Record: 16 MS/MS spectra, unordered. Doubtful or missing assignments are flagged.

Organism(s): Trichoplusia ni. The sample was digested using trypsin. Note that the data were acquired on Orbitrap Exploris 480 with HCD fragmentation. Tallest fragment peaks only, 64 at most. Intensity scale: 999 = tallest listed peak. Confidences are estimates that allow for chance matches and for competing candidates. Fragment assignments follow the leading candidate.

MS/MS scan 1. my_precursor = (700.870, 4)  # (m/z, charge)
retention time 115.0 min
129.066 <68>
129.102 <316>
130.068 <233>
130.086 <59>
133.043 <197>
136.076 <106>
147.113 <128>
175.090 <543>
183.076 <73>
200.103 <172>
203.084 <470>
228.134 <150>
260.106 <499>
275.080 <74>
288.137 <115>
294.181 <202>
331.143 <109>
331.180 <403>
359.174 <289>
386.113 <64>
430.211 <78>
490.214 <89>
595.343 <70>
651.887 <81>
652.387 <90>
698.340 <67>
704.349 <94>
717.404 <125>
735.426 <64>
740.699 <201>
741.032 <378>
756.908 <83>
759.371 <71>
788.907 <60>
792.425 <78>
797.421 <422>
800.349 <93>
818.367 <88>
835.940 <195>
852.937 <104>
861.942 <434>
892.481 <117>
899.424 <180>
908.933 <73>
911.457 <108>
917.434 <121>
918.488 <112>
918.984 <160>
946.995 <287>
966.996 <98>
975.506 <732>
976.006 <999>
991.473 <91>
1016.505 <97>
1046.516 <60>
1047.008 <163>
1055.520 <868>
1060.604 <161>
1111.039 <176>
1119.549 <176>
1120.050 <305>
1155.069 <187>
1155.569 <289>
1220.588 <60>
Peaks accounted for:
147.113  y1 +K
1060.604  y9
756.908  y13^2
792.425  y14^2 +A
835.940  y15^2 +S
892.481  y16^2 +L
818.367  b7
917.434  b8 +V
1016.505  b9 +V
129.102  y1-H2O
130.086  y1-NH3
800.349  b7-H2O
899.424  b8-H2O
136.076  Imm-Y
Best candidate: TSHIEYSVVLSALSDHPDILQYALK isolated at M+1
Probability correct: 90%
Modified residues: none; Organism: Trichoplusia ni; Observed mass: 2799.451 Da (M+1 peak)

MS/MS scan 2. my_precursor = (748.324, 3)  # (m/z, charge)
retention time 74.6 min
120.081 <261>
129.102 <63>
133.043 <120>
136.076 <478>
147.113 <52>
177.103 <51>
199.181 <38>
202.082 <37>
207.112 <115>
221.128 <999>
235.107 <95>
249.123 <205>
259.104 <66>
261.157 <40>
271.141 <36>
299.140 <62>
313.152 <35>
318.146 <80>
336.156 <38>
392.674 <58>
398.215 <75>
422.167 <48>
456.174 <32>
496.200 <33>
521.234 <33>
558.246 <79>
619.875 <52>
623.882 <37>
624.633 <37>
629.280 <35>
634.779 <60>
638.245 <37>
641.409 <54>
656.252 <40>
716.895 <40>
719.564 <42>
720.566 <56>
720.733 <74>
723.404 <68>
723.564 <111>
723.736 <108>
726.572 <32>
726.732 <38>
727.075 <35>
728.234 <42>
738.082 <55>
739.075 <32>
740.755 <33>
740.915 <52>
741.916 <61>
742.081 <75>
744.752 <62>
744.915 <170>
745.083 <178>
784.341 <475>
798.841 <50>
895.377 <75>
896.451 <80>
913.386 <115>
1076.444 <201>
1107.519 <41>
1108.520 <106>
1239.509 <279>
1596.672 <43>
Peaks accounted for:
147.113  y1 +K
261.157  y2 +N
398.215  y3 +H
558.246  y4 +C(+57.02)
784.341  y6 +PE
392.674  y6^2
913.386  y7 +E
1076.444  y8 +Y
1239.509  y9 +Y
1596.672  y13
798.841  y13^2
249.123  b2 +TF
336.156  b3 +S
129.102  y1-H2O
895.377  y7-H2O
318.146  b3-H2O
221.128  a2
202.082  internal-SN
207.112  internal-FS-CO
235.107  internal-FS
259.104  internal-SNG
271.141  internal-NGV
422.167  internal-YSNG
456.174  internal-YYE
120.081  Imm-F
133.043  Imm-C(cam)
136.076  Imm-Y
Best candidate: TFSFYSNGVYYEPEC(+57.02)HNK isolated at M+1
Probability correct: 99%
Modified residues: carbamidomethylation on C15; Organism: Trichoplusia ni; Observed mass: 2241.950 Da (M+1 peak)

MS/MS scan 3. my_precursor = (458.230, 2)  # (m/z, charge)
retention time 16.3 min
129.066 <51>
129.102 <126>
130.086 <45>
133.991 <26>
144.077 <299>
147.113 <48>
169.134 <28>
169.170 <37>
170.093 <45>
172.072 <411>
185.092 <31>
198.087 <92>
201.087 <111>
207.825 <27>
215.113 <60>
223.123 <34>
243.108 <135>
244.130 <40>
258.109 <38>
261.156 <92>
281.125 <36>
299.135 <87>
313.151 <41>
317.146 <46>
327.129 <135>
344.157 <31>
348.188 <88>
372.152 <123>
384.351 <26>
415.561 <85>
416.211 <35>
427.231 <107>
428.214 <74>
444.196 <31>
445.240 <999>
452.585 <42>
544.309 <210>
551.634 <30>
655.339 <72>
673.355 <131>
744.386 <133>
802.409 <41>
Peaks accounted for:
147.113  y1 +K
261.156  y2 +N
348.188  y3 +S
445.240  y4 +P
223.123  y4^2
544.309  y5 +V
673.355  y6 +E
744.386  y7 +A
172.072  b2 +(+57.02)-GG
243.108  b3 +A
372.152  b4 +E
129.102  y1-H2O
130.086  y1-NH3
244.130  y2-NH3
427.231  y4-H2O
428.214  y4-NH3
655.339  y6-H2O
144.077  a2
215.113  a3
344.157  a4
129.066  internal-GA
185.092  internal-PS
201.087  internal-AE
258.109  internal-GAE
281.125  internal-PSN-H2O
299.135  internal-PSN
Best candidate: (+57.02)-GGAEVPSNK
Probability correct: 75%
Observed mass: 914.445 Da

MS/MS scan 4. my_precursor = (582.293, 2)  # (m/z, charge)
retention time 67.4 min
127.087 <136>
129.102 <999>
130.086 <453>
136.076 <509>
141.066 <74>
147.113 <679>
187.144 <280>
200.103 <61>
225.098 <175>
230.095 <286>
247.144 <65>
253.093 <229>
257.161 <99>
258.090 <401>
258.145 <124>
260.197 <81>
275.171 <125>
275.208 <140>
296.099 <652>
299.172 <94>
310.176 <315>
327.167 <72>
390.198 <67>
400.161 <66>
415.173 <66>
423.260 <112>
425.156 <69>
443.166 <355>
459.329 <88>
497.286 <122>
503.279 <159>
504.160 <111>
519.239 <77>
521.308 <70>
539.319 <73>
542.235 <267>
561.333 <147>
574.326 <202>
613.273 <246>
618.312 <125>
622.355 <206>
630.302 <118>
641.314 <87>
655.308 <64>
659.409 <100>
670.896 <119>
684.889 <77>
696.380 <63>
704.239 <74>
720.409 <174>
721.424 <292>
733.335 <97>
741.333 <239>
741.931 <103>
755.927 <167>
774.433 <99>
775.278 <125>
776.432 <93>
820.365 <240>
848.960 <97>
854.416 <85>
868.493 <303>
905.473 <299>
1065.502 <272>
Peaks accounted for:
147.113  y1 +K
310.176  y2 +Y
423.260  y3 +L
622.355  y5 +AQ
721.424  y6 +V
868.493  y7 +F
503.279  y8^2 +H
296.099  b2 +(+43.01)-DH
443.166  b3 +F
542.235  b4 +V
613.273  b5 +A
741.333  b6 +Q
854.416  b7 +L
129.102  y1-H2O
130.086  y1-NH3
425.156  b3-H2O
415.173  a3
200.103  internal-AQ
247.144  internal-FV
299.172  internal-VAQ
136.076  Imm-Y
Best candidate: (+43.01)-DHFVAQLYK
Probability correct: 85%
Modified residues: carbamylation on the N-terminus; Organism: Trichoplusia ni; Observed mass: 1162.571 Da

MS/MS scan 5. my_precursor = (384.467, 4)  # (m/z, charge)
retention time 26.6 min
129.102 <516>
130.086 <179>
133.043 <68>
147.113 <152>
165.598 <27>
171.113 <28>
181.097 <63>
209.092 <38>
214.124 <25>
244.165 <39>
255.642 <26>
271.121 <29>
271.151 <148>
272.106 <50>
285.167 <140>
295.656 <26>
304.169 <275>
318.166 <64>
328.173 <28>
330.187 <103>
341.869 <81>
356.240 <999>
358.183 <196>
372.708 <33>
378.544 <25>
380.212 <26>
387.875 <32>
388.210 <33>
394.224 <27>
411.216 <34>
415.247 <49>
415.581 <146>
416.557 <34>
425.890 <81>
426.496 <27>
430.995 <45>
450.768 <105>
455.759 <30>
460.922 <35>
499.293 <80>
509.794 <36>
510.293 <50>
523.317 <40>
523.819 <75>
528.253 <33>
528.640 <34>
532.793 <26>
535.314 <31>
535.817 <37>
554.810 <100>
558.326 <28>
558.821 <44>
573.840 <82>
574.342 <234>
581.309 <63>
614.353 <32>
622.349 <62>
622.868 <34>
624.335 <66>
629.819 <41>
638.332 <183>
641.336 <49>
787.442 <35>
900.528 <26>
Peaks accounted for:
147.113  y1 +K
787.442  y6
394.224  y6^2
900.528  y7 +I
450.768  y7^2
499.293  y8^2 +P
271.151  b2 +RN
358.183  b3 +S
318.166  b6^2 +PT(-18.01)P
581.309  b10^2
387.875  b10^3
638.332  b11^2 +N
425.890  b11^3
129.102  y1-H2O
130.086  y1-NH3
624.335  y11-NH3^2
629.819  b11-NH3^2
330.187  a3
380.212  precursor-NH3^4
528.253  internal-ERQN
388.210  b10^3 13C
Best candidate: RNSPT(-18.01)PIERQNIK
Probability correct: 85%
Modified residues: dehydration on T5; Organism: Trichoplusia ni; Observed mass: 1533.839 Da

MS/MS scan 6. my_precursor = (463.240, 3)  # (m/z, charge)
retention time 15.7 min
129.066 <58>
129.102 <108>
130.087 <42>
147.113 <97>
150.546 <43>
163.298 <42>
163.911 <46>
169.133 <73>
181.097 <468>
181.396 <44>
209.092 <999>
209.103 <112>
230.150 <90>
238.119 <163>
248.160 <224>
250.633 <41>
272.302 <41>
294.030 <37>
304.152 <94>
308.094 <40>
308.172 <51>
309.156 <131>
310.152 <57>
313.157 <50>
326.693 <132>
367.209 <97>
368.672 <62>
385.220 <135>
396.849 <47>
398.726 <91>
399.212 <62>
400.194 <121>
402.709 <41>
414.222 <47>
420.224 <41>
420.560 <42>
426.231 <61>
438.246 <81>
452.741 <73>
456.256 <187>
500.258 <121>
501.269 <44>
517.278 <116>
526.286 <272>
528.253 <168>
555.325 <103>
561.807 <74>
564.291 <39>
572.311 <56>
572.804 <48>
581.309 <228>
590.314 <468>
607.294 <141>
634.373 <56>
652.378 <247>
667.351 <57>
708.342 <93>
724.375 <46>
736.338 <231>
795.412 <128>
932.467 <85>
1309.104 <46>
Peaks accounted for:
147.113  y1 +K
248.160  y2 +T
385.220  y3 +H
456.256  y4 +A
555.325  y5 +V
652.378  y6 +P
326.693  y6^2
526.286  y9^2 +NRE
561.807  y10^2 +A
590.314  y11^2 +G
426.231  y12^3 +P
209.092  b2 +(-18.01)-EP
607.294  b6
304.152  b6^2
736.338  b7 +E
368.672  b7^2
932.467  b9 +PV
129.102  y1-H2O
130.087  y1-NH3
230.150  y2-H2O
367.209  y3-H2O
438.246  y4-H2O
634.373  y6-H2O
517.278  y9-H2O^2
581.309  y11-H2O^2
181.097  a2
238.119  a3
708.342  a7
129.066  internal-GA
209.103  internal-AH
308.172  internal-VAH
310.152  internal-AHT
399.212  internal-GANR
400.194  internal-NRE
Best candidate: (-18.01)-EPGANREPVAHTK
Probability correct: 75%
Observed mass: 1386.698 Da

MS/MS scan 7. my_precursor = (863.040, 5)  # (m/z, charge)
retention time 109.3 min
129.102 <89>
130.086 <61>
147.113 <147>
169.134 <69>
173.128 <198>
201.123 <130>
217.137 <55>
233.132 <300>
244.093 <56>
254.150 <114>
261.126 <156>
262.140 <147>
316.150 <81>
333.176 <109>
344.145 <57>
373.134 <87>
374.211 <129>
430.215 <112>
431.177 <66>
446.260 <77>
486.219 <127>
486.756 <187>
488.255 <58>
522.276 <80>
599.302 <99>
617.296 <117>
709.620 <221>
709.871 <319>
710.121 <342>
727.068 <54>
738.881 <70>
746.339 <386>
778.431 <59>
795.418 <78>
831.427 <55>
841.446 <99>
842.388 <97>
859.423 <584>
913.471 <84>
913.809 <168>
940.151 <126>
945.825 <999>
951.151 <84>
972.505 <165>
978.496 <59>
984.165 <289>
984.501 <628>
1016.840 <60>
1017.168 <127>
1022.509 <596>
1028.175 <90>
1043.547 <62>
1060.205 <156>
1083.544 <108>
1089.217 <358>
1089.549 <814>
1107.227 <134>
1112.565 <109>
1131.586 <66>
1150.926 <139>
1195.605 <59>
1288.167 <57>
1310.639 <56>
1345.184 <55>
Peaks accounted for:
147.113  y1 +K
262.140  y2 +D
333.176  y3 +A
446.260  y4 +L
778.431  y14^2
841.446  y22^3
913.471  y24^3 +SE
945.825  y25^3 +P
984.165  y26^3 +D
1022.509  y27^3 +D
1060.205  y28^3 +L
1089.217  y29^3 +S
261.126  b2 +M(+15.99)I
374.211  b3 +I
488.255  b4 +N
617.296  b5 +E
746.339  b6 +E
859.423  b7 +L
972.505  b8 +L
1043.547  b9 +A
129.102  y1-H2O
130.086  y1-NH3
316.150  y3-NH3
842.388  b7-NH3
1112.565  b10-H2O
233.132  a2
831.427  a7
173.128  internal-SL-CO
201.123  internal-SL
244.093  internal-NE
344.145  internal-LDD
373.134  internal-NEE
431.177  internal-SLDD
486.219  internal-INEE
913.809  y24^3 13C
984.501  y26^3 13C
1089.549  y29^3 13C
Best candidate: M(+15.99)IINEELLASLDDPSEC(+57.02)AILHRSEPTRMQALALQLADK isolated at M+3
Probability correct: 98%
Modified residues: oxidation on M1 and carbamidomethylation on C17; Organism: Trichoplusia ni; Observed mass: 4310.164 Da (M+3 peak)

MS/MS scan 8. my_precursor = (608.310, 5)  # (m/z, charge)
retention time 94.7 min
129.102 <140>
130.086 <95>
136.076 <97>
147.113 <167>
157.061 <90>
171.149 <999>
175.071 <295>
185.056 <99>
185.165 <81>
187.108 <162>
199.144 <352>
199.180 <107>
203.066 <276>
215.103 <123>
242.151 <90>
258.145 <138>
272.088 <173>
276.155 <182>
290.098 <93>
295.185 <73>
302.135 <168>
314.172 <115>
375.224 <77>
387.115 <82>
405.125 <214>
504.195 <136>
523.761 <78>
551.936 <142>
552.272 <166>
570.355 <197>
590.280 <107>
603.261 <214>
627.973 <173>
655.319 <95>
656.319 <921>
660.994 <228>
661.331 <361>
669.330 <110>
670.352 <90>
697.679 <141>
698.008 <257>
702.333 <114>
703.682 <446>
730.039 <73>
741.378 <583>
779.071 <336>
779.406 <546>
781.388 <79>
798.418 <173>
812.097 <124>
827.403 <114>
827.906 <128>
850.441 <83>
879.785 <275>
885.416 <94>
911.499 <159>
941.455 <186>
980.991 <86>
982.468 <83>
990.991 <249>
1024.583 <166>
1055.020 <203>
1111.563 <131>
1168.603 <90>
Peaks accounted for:
147.113  y1 +K
276.155  y2 +E
375.224  y3 +V
656.319  y11^2
827.403  y14^2 +ARD
551.936  y14^3
590.280  y15^3 +D
941.455  y16^2 +L
627.973  y16^3
990.991  y17^2 +V
660.994  y17^3
1055.020  y18^2 +Q
703.682  y18^3
1111.563  y19^2 +L
741.378  y19^3
779.071  y20^3 +L
812.097  y21^3 +V
850.441  y22^3 +D
199.144  b2 +VV
314.172  b3 +D
603.261  b6 +SSD
702.333  b7 +V
129.102  y1-H2O
130.086  y1-NH3
258.145  y2-H2O
982.468  y17-NH3^2
171.149  a2
157.061  internal-SS-H2O
175.071  internal-SS
185.056  internal-DS-H2O
187.108  internal-VD-CO
203.066  internal-DS
215.103  internal-VD
242.151  internal-LQ
272.088  internal-DSS-H2O
290.098  internal-DSS
302.135  internal-VDS
405.125  internal-DSSD
552.272  y14^3 13C
661.331  y17^3 13C
779.406  y20^3 13C
827.906  y14^2 13C
Best candidate: VVDSSDVLLQVLDARDPMGTRC(+57.02)PHVEK isolated at M+1
Probability correct: 99%
Modified residues: carbamidomethylation on C22; Organism: Trichoplusia ni; Observed mass: 3036.514 Da (M+1 peak)

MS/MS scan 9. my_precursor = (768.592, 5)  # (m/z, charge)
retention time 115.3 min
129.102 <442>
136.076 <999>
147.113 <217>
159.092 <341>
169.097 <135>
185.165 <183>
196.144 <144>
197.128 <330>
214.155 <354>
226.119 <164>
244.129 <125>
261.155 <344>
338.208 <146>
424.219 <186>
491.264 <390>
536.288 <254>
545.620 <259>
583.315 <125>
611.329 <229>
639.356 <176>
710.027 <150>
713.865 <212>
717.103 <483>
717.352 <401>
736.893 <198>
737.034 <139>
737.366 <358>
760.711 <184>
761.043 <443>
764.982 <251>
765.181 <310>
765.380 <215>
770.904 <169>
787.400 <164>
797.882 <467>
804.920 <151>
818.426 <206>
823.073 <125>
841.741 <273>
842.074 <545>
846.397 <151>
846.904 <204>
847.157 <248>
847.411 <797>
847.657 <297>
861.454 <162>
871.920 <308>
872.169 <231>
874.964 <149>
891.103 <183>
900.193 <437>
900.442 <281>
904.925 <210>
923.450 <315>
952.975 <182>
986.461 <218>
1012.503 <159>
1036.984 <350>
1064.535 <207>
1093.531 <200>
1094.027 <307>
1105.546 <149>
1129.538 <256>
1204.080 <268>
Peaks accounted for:
147.113  y1 +K
261.155  y2 +N
424.219  y3 +Y
787.400  y6 +YSL
797.882  y12^2
847.411  y13^2 +V
904.925  y14^2 +D
986.461  y15^2 +Y
1036.984  y16^2 +T
1093.531  y17^2 +L
129.102  y1-H2O
244.129  y2-NH3
338.208  b3-NH3
639.356  b11-H2O^2
736.893  b13-NH3^2
818.426  b14-NH3^2
874.964  b15-NH3^2
1064.535  b18-NH3^2
214.155  a2
764.982  precursor-NH3^5
136.076  Imm-Y
159.092  Imm-W
765.181  precursor-NH3^5 13C
765.380  precursor-NH3^5 13C2
1094.027  y17^2 13C
Best candidate: QLLVAIERAWDHGYLTYDVPFREYDYSLYNK isolated at M+1
Probability correct: 85%
Modified residues: none; Observed mass: 3837.924 Da (M+1 peak)

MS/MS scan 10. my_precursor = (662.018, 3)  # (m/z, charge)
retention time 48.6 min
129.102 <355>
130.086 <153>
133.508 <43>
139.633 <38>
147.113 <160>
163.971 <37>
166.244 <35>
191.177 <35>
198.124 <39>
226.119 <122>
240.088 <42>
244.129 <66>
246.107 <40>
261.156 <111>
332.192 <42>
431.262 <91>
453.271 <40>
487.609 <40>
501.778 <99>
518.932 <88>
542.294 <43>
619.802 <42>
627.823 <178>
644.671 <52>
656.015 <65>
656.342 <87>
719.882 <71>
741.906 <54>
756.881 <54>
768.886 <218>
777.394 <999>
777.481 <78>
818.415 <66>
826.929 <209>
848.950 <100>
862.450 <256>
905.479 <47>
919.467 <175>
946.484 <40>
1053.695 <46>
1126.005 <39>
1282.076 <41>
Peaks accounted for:
147.113  y1 +K
261.156  y2 +N
332.192  y3 +A
431.262  y4 +V
501.778  b8^2
627.823  b10^2 +HD
719.882  b12^2 +AL
777.394  b13^2 +D
826.929  b14^2 +V
862.450  b15^2 +A
919.467  b16^2 +N
129.102  y1-H2O
130.086  y1-NH3
244.129  y2-NH3
768.886  b13-NH3^2
818.415  b14-NH3^2
656.015  precursor-H2O^3
656.342  precursor-NH3^3
Best candidate: (+57.02)-AYVRLARDHDALDVANK
Probability correct: 30%
Observed mass: 1983.032 Da

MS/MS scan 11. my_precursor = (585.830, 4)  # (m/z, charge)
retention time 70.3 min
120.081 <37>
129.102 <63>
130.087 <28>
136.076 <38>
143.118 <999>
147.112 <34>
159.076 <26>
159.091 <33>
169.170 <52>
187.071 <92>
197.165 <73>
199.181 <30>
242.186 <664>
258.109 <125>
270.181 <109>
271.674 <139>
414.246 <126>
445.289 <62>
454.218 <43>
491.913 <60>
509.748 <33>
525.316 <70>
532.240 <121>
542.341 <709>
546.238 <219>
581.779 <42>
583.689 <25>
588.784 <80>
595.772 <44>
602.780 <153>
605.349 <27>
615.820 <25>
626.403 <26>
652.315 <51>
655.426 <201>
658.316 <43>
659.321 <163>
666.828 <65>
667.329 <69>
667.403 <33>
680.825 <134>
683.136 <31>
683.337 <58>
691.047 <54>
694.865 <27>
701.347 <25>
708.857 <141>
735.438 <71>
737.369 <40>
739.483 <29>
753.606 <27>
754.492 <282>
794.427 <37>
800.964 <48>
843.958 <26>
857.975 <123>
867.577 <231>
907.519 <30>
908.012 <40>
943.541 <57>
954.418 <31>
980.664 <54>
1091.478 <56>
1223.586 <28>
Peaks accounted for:
147.112  y1 +K
445.289  y4 +AAR
542.341  y5 +P
271.674  y5^2
655.426  y6 +I
754.492  y7 +V
867.577  y8 +I
980.664  y9 +I
735.438  y13^2
800.964  y14^2 +M
857.975  y15^2 +N
907.519  y16^2 +V
605.349  y16^3
691.047  y19^3 +GEA
270.181  b2 +(+57.02)-LV
1223.586  b11
680.825  b12^2 +H
454.218  b12^3
737.369  b13^2 +I
491.913  b13^3
129.102  y1-H2O
130.087  y1-NH3
525.316  y5-NH3
143.118  a1
242.186  a2
159.076  internal-GE-CO
187.071  internal-GE
258.109  internal-GEA
Best candidate: (+57.02)-LVGEAVNMHNTHIIVIPAARK
Probability correct: 60%
Other possibilities: LVGE(+57.02)AVNMHNTHIIVIPAARK - 5%
The peaks do not settle the modification site.
Observed mass: 2339.291 Da

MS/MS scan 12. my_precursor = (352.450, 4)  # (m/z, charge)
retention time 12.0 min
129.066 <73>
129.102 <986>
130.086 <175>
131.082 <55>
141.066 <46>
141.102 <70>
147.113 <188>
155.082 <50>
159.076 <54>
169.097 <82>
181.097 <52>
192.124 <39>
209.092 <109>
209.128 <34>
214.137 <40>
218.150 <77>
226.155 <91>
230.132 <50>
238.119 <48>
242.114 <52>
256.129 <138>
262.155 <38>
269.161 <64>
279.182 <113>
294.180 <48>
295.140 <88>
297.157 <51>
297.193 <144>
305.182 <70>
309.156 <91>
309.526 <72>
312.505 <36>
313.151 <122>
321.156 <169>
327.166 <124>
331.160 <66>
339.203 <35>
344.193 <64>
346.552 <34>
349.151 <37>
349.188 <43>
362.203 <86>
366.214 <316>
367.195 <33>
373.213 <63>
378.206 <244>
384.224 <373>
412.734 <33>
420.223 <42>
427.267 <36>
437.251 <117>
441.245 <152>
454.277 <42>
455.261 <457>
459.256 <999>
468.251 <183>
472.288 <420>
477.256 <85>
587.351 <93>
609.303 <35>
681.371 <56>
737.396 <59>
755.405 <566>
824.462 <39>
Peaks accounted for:
147.113  y1 +K
218.150  y2 +A
305.182  y3 +S
362.203  y4 +G
459.256  y5 +P
230.132  y5^2
587.351  y6 +K
294.180  y6^2
824.462  y9 +PS(-18.01)A
412.734  y9^2
226.155  b2 +KP
297.193  b3 +A
384.224  b4 +S
455.261  b5 +A
129.102  y1-H2O
130.086  y1-NH3
344.193  y4-H2O
441.245  y5-H2O
468.251  y10-NH3^2
209.128  b2-NH3
279.182  b3-H2O
366.214  b4-H2O
367.195  b4-NH3
437.251  b5-H2O
427.267  a5
131.082  internal-AS-CO
141.066  internal-S(-18.01)A
141.102  internal-PA-CO
155.082  internal-PG
159.076  internal-AS
169.097  internal-PA
238.119  internal-PS(-18.01)A
242.114  internal-PGS
256.129  internal-PAS
269.161  internal-S(-18.01)AK
295.140  internal-QPS(-18.01)
297.157  internal-AQP
313.151  internal-PGSA
327.166  internal-PASA
Best candidate: KPASAQPS(-18.01)AKPGSAK
Probability correct: 70%
Observed mass: 1405.771 Da

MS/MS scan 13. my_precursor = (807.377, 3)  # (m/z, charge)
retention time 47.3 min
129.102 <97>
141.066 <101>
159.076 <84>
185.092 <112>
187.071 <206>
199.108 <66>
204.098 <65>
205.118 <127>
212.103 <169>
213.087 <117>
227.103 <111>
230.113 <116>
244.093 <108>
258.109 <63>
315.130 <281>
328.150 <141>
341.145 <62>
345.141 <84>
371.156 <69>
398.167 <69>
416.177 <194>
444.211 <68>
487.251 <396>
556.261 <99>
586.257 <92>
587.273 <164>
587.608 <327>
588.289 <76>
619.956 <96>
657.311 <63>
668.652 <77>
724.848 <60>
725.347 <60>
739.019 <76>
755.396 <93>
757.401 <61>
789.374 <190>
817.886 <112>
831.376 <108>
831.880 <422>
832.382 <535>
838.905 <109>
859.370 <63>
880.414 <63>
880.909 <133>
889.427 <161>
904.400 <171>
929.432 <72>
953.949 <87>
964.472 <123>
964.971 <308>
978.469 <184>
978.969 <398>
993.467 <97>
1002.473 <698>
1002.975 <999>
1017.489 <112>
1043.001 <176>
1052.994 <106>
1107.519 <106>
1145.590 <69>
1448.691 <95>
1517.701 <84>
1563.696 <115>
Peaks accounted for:
487.251  y4
789.374  y7 +SNT
904.400  y8 +D
1017.489  y9 +L
1145.590  y10 +K
1448.691  y13 +TSD
724.848  y13^2
1563.696  y14 +D
838.905  y15^2 +L
889.427  y16^2 +T
953.949  y17^2 +E
1002.473  y18^2 +P
1052.994  y19^2 +T
187.071  b2 +AD
315.130  b3 +Q
416.177  b4 +T
129.102  y1-H2O
880.414  y16-H2O^2
880.909  y16-NH3^2
993.467  y18-H2O^2
398.167  b4-H2O
159.076  a2
328.150  internal-TPE
341.145  internal-PNE
345.141  internal-DQT
556.261  internal-PETLD
657.311  internal-PETLDT
725.347  y13^2 13C
1002.975  y18^2 13C
Best candidate: ADQTPETLDTSDKLDSNTPNEK isolated at M+1
Probability correct: 99%
Modified residues: none; Organism: Trichoplusia ni; Observed mass: 2419.109 Da (M+1 peak)

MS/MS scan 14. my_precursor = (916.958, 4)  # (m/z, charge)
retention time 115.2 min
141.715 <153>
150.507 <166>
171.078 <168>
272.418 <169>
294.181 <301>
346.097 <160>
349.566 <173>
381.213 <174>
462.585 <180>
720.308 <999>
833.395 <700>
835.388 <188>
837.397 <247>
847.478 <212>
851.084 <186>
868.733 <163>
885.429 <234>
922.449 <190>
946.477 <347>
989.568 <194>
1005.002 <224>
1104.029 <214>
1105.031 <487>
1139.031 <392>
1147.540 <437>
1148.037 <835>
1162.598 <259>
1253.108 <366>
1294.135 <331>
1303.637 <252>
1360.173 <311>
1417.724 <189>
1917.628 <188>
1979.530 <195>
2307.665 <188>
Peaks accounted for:
720.308  y7
833.395  y8 +L
946.477  y9 +I
837.397  b15^2
922.449  b17^2 +GI
1104.029  b20^2 +SFE
1147.540  b21^2 +S
1139.031  b21-NH3^2
1294.135  b24-H2O^2
1148.037  b21^2 13C
Best candidate: IRGIRSFGPDDSDEQGISFESPLTLILGQNGC(+57.02)GK isolated at M+1
Probability correct: 60%
Observed mass: 3663.803 Da (M+1 peak)

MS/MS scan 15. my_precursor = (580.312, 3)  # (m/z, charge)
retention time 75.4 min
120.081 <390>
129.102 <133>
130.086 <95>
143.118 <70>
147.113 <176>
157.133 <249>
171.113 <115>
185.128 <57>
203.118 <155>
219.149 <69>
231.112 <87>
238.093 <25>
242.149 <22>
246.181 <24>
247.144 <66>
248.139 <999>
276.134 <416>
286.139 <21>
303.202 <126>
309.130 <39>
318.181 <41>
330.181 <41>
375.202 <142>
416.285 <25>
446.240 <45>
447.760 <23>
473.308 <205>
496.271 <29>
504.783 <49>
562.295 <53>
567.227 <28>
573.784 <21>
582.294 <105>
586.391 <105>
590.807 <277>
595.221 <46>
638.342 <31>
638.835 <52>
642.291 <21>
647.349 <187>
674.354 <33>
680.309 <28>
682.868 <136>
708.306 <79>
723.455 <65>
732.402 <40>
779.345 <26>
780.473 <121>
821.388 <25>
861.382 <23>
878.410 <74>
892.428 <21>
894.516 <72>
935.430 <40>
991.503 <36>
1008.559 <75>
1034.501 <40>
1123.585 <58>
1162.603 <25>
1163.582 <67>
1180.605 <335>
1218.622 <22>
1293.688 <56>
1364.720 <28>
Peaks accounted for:
147.113  y1 +K
246.181  y2 +V
303.202  y3 +G
416.285  y4 +L
473.308  y5 +G
586.391  y6 +I
723.455  y7 +H
780.473  y8 +G
894.516  y9 +N
447.760  y9^2
1008.559  y10 +N
504.783  y10^2
1123.585  y11 +D
562.295  y11^2
1180.605  y12 +G
590.807  y12^2
1293.688  y13 +I
647.349  y13^2
1364.720  y14 +A
682.868  y14^2
732.402  y15^2 +V
276.134  b2 +(+57.02)-AF
375.202  b3 +V
446.240  b4 +A
129.102  y1-H2O
130.086  y1-NH3
496.271  y10-NH3^2
1162.603  y12-H2O
1163.582  y12-NH3
582.294  y12-NH3^2
638.342  y13-H2O^2
638.835  y13-NH3^2
674.354  y14-NH3^2
248.139  a2
143.118  internal-VA-CO
157.133  internal-AI-CO
171.113  internal-VA
185.128  internal-AI
219.149  internal-FV-CO
242.149  internal-AIG
247.144  internal-FV
286.139  internal-IGD
309.130  internal-NGH
318.181  internal-FVA
120.081  Imm-F
Best candidate: (+57.02)-AFVAIGDNNGHIGLGVK
Probability correct: 70%
Observed mass: 1737.914 Da

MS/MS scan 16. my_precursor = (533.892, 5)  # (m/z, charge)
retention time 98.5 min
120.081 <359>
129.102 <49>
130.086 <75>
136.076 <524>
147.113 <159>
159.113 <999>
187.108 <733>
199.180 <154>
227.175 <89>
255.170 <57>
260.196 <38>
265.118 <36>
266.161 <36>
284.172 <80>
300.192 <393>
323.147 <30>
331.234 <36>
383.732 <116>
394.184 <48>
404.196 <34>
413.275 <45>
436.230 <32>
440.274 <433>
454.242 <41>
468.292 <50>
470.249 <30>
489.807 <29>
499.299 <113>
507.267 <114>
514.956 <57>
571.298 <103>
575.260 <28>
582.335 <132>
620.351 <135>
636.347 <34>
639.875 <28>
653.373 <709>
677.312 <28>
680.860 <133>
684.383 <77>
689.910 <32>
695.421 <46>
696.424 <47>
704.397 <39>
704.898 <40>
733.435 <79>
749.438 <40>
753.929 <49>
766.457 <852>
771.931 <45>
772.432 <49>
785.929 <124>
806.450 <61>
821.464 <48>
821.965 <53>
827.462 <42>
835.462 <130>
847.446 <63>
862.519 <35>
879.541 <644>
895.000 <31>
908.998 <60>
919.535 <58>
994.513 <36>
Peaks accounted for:
147.113  y1 +K
284.172  y2 +H
470.249  y3 +W
571.298  y4 +T
684.383  y5 +L
847.446  y6 +Y
994.513  y7 +F
680.860  b11^2
454.242  b11^3
785.929  b13^2 +PL
835.462  b14^2 +V
908.998  b15^2 +F
129.102  y1-H2O
130.086  y1-NH3
266.161  y2-H2O
265.118  a2
120.081  Imm-F
136.076  Imm-Y
Best candidate: YELLRSTRHFGPLVFYLTWHK isolated at M+2
Probability correct: 90%
Modified residues: none; Organism: Trichoplusia ni; Observed mass: 2664.424 Da (M+2 peak)